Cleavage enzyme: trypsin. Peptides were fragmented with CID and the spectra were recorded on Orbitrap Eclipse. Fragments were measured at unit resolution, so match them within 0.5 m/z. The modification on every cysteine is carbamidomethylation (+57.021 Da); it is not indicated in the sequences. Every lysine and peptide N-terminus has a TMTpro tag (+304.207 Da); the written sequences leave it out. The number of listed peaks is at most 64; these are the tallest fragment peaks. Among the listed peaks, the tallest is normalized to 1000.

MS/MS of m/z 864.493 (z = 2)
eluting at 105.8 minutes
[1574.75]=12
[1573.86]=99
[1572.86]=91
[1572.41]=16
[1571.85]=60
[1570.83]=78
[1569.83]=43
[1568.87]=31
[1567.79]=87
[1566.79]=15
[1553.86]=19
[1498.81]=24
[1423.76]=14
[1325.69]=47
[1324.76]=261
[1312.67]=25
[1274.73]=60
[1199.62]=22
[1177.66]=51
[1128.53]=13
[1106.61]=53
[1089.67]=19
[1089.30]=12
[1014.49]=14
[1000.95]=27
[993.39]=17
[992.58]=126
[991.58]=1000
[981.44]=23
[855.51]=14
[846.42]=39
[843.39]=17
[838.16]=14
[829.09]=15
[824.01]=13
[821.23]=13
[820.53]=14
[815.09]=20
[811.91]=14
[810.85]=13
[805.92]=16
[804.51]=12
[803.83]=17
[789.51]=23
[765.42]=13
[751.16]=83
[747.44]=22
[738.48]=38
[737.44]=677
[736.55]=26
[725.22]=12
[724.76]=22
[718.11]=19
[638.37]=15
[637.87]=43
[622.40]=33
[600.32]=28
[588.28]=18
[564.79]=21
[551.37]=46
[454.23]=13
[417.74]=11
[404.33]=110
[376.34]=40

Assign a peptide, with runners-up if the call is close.
VFADPFFALQLR
Confidence: confident, 99%

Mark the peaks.
600.32: y5, 747.44: y6, 991.58: y8, 1106.61: y9, 1177.66: y10, 1324.76: y11, 404.33: b1, 551.37: b2, 622.40: b3, 737.44: b4, 981.44: b6, 1199.62: b8, 1312.67: b9, 1553.86: b11, 376.34: a1, 738.48: b4 M+1, 992.58: y8 M+1, 1325.69: y11 M+1

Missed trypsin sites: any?
No missed sites.